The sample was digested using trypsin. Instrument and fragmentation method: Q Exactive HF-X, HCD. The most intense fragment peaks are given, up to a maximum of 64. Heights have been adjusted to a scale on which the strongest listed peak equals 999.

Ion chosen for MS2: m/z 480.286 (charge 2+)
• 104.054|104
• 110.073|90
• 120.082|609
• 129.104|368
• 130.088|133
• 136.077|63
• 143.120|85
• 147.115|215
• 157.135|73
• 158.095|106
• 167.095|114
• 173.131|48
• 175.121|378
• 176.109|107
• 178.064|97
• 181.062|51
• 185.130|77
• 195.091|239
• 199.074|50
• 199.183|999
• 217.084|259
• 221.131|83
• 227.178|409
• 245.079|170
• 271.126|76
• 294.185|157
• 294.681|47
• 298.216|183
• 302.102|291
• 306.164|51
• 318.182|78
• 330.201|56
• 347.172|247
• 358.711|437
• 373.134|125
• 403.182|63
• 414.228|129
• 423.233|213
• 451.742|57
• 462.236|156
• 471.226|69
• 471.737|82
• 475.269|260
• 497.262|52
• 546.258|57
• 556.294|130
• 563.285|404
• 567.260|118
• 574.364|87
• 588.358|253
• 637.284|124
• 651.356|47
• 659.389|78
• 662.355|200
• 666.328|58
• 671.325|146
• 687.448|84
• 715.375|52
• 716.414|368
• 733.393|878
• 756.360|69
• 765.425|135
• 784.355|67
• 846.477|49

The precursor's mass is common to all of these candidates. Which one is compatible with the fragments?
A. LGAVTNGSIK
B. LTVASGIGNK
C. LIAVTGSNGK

Option C: LIAVTGSNGK. The number of matched b and y ions is 2 for A, 3 for B and 9 for C.

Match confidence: high
Peak assignments:
199.183: a2
733.393: y8
227.178: b2
563.285: y6
129.104: y1-H2O
147.115: y1
662.355: y7
298.216: b3
462.236: y5
130.088: y1-NH3
318.182: y3
546.258: y6-NH3
715.375: y8-H2O
846.477: y9
Looks chimeric with: MRDYAFR (2+, m/z 479.74): y1 175.121, b3 403.182, y4 556.294, b5 637.284, y5 671.325, b6 784.355